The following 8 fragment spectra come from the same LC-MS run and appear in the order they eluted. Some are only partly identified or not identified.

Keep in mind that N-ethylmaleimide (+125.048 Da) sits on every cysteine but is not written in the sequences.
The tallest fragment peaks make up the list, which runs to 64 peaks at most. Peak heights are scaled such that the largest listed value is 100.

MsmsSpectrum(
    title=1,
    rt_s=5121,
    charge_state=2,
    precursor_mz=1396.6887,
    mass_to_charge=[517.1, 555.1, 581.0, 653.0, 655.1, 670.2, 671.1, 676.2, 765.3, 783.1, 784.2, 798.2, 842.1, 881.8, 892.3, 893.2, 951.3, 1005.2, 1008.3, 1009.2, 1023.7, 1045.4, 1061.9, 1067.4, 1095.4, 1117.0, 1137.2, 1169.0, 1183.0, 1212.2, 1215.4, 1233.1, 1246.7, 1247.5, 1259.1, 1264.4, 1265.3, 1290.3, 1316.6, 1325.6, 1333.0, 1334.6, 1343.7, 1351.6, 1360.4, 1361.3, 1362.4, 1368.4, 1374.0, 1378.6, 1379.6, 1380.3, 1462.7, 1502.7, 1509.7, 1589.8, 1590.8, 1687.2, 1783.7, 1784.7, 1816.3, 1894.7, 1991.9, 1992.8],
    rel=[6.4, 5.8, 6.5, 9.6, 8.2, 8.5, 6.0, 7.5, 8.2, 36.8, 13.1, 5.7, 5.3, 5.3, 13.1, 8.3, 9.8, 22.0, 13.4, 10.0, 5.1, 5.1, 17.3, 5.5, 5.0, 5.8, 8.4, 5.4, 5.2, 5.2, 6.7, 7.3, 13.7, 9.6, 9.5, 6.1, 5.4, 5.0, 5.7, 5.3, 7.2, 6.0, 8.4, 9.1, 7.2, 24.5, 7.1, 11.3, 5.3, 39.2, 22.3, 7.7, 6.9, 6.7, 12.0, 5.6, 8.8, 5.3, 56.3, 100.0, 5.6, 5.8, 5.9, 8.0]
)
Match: ALQDLEIPQPPGATATN[Deamidated]EEEAVANANK (prob. 55%); else ALQDLEIPQPPGATATNEEEAVANANK selected as M+1 (prob. 10%); else ALQDLEIPQPPGATATNEEEAVAN[Deamidated]ANK (prob. 10%); else ALQDLEIPQPPGATATNEEEAVANAN[Deamidated]K (prob. 10%)
Identified fragments for the first candidate:
  517.1 y(5)
  1290.3 y(12)
  1462.7 y(14)
  1590.8 y(16)
  1784.7 y(18)
  1005.2 y(20)++
  1061.9 y(21)++
  1183.0 y(23)++
  670.2 b(6)
  783.1 b(7)
  1008.3 b(9)
  1502.7 b(15)
  798.2 y(8)-H2O
  1894.7 y(19)-H2O
  1991.9 y(20)-H2O
  1992.8 y(20)-NH3
  653.0 b(6)-NH3
  765.3 b(7)-H2O
  1361.3 y(13) or y(26)++
  784.2 b(7) isotope
  1009.2 b(9) isotope

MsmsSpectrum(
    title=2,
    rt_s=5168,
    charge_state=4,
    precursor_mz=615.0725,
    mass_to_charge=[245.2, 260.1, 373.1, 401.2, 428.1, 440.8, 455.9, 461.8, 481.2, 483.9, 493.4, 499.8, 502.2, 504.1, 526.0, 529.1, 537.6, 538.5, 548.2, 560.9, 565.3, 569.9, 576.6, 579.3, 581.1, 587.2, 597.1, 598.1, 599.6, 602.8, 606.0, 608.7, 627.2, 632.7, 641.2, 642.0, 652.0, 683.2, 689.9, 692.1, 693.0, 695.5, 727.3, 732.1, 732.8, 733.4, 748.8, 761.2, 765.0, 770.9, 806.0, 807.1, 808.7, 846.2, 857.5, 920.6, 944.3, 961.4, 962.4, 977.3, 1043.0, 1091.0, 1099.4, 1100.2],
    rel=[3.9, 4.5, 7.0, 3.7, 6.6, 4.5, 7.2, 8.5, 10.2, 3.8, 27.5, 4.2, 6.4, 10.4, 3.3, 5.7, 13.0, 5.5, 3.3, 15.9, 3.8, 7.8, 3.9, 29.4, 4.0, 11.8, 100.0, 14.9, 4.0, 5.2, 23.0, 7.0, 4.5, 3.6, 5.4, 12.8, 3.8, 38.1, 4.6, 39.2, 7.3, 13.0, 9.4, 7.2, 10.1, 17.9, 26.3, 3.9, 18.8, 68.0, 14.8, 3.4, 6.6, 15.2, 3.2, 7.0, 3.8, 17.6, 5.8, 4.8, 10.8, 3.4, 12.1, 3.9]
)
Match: IIRHPNYNSWTLDNDIMLIK selected as M+1 (prob. 50%); else IIRHPNYN[Deamidated]SWTLDNDIMLIK (prob. 10%); else IIRHPN[Deamidated]YNSWTLDNDIMLIK (prob. 10%); else IIRHPNYNSWTLDN[Deamidated]DIMLIK (prob. 10%)
Protein: Anionic trypsin-2 (Prss2, P07146)
Identified fragments for the first candidate:
  260.1 y(2)
  373.1 y(3)
  504.1 y(4)
  732.1 y(6)
  846.2 y(7)
  961.4 y(8)
  481.2 y(8)++
  548.2 b(9)++
  641.2 b(10)++
  461.8 b(11)+++
  748.8 b(12)++
  806.0 b(13)++
  1043.0 b(17)++
  695.5 b(17)+++
  1099.4 b(18)++
  770.9 b(19)+++
  579.3 y(10)-H2O++
  502.2 b(4)-H2O
  537.6 y(9)++ or b(13)+++
  683.2 b(11)-H2O++ or b(11)-NH3++
  692.1 y(17)+++ or b(11)++
  962.4 y(8) isotope

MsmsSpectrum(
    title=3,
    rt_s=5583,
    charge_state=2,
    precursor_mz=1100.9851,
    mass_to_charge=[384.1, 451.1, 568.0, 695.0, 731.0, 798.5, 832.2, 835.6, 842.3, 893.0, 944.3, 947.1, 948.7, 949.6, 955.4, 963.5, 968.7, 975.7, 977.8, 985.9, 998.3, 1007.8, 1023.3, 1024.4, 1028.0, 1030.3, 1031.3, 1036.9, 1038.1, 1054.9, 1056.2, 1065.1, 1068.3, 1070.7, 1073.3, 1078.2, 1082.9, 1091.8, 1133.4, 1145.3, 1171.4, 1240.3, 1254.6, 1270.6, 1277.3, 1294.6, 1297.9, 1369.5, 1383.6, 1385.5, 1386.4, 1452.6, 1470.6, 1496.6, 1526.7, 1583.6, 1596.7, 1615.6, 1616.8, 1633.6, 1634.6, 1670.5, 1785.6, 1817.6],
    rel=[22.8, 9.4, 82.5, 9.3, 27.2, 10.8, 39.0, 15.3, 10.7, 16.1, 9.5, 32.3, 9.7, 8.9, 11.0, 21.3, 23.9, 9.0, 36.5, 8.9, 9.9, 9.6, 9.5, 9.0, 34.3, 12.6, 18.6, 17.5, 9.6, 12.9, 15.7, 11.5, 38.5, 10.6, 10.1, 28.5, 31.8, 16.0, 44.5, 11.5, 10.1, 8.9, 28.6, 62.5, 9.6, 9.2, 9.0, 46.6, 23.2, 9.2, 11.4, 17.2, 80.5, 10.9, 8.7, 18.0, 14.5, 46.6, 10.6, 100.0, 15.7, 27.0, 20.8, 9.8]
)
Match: SGSAIDSISLHWDTYPSHC (prob. 99%)
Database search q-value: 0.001 | Protein: Zymogen granule membrane protein 16 (Zg16, Q8K0C5) | Stretches of unproven order: S1-I5, I8-S9, P16-S17
Identified fragments:
  384.1 y(2)
  568.0 y(4)
  731.0 y(5)
  832.2 y(6)
  947.1 y(7)
  1133.4 y(8)
  1270.6 y(9)
  1383.6 y(10)
  1583.6 y(12)
  1670.5 y(13)
  1785.6 y(14)
  1068.3 b(11)
  1254.6 b(12)
  1369.5 b(13)
  1633.6 b(15)
  1817.6 b(17)
  977.8 b(18)++
  1452.6 b(14)-H2O
  1615.6 b(15)-H2O
  1470.6 y(11) or b(14)
  1091.8 p-H2O++
  1616.8 b(15)-H2O isotope
  1634.6 b(15) isotope

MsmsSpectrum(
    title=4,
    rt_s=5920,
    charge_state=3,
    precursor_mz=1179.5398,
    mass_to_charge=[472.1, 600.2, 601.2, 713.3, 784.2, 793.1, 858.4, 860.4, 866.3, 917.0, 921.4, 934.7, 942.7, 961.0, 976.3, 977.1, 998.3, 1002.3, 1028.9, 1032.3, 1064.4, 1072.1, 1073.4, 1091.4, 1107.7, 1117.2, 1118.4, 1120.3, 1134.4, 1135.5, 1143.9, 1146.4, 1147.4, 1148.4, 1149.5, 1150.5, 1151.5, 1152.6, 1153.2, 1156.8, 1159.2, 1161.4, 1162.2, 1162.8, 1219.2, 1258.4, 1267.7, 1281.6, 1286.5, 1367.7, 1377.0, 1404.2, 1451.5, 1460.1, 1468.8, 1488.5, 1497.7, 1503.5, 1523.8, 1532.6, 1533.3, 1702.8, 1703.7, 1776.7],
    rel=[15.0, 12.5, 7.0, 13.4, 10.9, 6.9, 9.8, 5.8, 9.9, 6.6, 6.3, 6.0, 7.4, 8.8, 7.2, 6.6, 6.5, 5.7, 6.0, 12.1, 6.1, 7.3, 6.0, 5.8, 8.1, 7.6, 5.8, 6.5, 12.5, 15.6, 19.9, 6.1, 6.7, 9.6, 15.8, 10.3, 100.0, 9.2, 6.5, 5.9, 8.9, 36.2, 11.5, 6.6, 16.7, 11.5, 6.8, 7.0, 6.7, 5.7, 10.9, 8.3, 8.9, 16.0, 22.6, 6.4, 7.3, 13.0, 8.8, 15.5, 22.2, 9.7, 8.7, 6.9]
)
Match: TMQDGFIHQTVGTSEAGEECDLNYAIGAPVEK selected as M+1 (prob. 90%)
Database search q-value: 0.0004 | Stretches of unproven order: T1-I7, H8-V11, G12-S14, E15-A16, G17-Y24, G27-A28, P29-K32
Identified fragments:
  472.1 y(4)
  600.2 y(6)
  713.3 y(7)
  784.2 y(8)
  917.0 y(16)++
  793.1 b(7)
  1258.4 b(11)
  1503.5 b(14)
  1377.0 b(24)++
  1468.8 b(26)++
  1532.6 b(28)++
  1523.8 b(28)-H2O++

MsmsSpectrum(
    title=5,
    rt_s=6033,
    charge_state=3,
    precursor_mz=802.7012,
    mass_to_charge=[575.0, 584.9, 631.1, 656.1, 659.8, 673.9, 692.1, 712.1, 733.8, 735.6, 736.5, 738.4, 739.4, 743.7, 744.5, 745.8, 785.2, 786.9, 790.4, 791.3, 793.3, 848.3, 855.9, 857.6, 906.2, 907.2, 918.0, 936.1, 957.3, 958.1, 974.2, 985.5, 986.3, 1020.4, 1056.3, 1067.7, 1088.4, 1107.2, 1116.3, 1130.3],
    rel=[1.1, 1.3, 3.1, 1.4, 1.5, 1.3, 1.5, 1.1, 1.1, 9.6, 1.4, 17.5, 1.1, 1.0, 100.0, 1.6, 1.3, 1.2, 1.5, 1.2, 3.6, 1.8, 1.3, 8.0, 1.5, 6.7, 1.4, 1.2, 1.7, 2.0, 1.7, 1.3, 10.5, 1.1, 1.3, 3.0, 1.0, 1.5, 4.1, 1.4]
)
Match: SSPYGTVEDPFHPAELCFGAR selected as M+1 (prob. 99%)
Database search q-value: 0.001 | Stretches of unproven order: G5-T6, E8-D9, P10-R21
Identified fragments:
  735.6 y(12)++
  857.6 y(14)++
  907.2 y(15)++
  986.3 y(17)++
  1067.7 y(18)++
  744.5 y(19)+++
  738.4 y(19)-H2O+++

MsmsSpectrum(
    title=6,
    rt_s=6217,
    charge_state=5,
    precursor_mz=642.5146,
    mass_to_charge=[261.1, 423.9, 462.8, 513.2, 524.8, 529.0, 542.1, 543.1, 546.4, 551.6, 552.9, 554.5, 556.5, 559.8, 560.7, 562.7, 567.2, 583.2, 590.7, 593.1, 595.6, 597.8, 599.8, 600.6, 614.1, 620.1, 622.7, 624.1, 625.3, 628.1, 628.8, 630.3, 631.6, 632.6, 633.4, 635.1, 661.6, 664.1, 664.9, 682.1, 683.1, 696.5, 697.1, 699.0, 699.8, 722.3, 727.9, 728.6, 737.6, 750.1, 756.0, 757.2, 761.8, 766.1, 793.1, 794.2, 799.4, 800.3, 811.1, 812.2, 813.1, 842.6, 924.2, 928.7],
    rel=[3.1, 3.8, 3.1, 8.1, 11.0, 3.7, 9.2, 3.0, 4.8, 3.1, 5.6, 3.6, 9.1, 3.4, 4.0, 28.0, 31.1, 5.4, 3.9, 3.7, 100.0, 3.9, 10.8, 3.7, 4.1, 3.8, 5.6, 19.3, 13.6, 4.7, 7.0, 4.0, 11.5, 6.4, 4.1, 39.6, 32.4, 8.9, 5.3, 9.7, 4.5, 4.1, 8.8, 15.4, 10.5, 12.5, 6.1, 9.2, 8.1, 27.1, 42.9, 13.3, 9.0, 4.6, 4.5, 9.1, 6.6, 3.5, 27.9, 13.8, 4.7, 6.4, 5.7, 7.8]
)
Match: RRFPNEPEYHQAVEEVLSTIEEEYNK selected as M+2 (prob. 99%)
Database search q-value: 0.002 | Stretches of unproven order: R1-Y9, Q11-V16, L17-T19, E22-Y24, N25-K26
Identified fragments:
  261.1 y(2)
  682.1 y(5)
  811.1 y(6)
  595.6 b(9)++
  664.1 b(10)++
  661.6 b(16)+++
  761.8 b(19)+++
  683.1 y(5) isotope
  812.2 y(6) isotope

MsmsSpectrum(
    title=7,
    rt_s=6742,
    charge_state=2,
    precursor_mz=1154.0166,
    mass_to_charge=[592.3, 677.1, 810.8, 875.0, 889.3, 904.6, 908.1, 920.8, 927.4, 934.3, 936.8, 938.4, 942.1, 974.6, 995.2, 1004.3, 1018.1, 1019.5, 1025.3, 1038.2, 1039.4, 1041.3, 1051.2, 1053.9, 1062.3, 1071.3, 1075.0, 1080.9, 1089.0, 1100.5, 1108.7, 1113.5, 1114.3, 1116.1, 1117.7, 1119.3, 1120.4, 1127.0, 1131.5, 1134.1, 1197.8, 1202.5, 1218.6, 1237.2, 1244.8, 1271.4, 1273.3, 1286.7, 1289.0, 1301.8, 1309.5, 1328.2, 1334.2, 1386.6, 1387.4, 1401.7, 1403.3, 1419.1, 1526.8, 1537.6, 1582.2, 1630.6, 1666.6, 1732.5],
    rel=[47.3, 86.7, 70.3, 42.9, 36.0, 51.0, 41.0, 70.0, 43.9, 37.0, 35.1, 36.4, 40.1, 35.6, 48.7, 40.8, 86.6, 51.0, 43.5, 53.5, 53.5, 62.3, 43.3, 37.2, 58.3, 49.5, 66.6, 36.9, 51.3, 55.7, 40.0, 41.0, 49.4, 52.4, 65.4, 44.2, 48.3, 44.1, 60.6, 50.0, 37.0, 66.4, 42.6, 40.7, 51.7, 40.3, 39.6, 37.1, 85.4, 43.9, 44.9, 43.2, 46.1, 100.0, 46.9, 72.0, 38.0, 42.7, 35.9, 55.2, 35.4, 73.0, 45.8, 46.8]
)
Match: CDMVDDEELLELVEMEIR selected as M+1 (prob. 70%)
Identified fragments:
  677.1 y(5)
  889.3 y(7)
  1131.5 y(9)
  1244.8 y(10)
  1732.5 y(14)
  1039.4 y(17)++
  1062.3 b(8)

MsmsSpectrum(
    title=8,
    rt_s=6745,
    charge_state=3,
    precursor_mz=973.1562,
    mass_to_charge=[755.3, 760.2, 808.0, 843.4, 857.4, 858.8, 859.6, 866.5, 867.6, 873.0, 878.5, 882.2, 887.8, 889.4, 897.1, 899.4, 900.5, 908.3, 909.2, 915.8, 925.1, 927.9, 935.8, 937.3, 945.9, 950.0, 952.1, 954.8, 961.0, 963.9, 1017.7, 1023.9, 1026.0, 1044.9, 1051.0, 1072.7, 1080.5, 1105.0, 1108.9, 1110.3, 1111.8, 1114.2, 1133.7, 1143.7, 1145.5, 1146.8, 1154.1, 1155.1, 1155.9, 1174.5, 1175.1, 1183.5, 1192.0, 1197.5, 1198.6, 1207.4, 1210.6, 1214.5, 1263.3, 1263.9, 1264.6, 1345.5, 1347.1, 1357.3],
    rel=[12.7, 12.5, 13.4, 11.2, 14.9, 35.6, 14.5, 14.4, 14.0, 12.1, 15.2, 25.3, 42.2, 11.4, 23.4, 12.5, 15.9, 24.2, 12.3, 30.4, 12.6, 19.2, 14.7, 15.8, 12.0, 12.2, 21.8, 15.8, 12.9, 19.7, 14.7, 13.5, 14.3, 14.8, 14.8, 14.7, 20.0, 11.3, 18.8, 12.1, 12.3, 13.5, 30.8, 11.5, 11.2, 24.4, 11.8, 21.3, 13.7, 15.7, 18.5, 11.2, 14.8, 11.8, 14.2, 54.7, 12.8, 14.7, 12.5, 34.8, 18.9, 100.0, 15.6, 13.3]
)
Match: NIYLFSEFSVTQNHLDVTISSPNYK selected as M+1 (prob. 99%)
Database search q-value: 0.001 | Protein: Sucrase-isomaltase, intestinal (Mgam, A0A571BF69) | Stretches of unproven order: N1-I2, S6-F8, S9-V10, T11-I19, S21-K25
Identified fragments:
  858.8 y(15)++
  952.1 y(17)++
  1133.7 y(20)++
  1207.4 y(21)++
  1263.9 y(22)++
  1345.5 y(23)++
  1111.8 b(19)++
  1155.1 b(20)++

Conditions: Protein digestion was performed with trypsin. Spectra were acquired by CID fragmentation; the instrument was Orbitrap Fusion Lumos. Fragment m/z values are accurate only to about 0.5.